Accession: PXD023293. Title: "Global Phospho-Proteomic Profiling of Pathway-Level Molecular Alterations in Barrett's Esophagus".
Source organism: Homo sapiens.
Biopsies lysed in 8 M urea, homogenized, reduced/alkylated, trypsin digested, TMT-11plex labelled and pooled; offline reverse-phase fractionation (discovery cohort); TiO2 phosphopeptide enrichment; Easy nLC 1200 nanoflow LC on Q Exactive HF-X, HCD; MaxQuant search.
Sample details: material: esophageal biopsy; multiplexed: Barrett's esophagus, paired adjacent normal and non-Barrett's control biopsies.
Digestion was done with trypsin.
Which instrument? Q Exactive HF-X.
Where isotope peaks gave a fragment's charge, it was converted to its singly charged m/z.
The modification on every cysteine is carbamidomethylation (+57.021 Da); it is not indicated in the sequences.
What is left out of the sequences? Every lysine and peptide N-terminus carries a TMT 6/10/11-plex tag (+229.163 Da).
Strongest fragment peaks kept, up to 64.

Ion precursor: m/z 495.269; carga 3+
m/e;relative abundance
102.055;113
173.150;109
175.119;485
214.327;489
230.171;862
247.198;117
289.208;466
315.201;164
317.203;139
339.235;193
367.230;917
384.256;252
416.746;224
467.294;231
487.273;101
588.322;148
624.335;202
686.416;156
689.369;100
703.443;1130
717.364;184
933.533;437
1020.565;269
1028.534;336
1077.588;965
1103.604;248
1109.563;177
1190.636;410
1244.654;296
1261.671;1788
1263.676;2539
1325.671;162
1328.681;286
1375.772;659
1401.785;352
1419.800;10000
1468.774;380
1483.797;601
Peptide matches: {"SM[+15.9949]STEGNKR": "strong"}
Mods: oxidation on M2
Molecular formula: C54[13C]8H108N16[15N]2O21S
Theoretical neutral mass: 1482.7866 Da
Intensity explained: 21%
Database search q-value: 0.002
From protein: Partitioning defective 3 homolog (PARD3, Q8TEW0)
Residues: 665-673
Taxon: Homo sapiens
Stretches of unproven order: G6-K8
Ions assigned: 102.055 (Imm-E) | 175.119 (y1) | 230.171 (intact tag) | 289.208 (a1) | 315.201 (y3-NH3++) | 317.203 (b1) | 416.746 (y5++) | 487.273 (b3-CH4SO) | 588.322 (b4-CH4SO) | 686.416 (y4-NH3) | 703.443 (y4) | 717.364 (b5-CH4SO) | 933.533 (y6) | 1020.565 (y7) | 1103.604 (y8-CH4SO) | 1483.797 (p)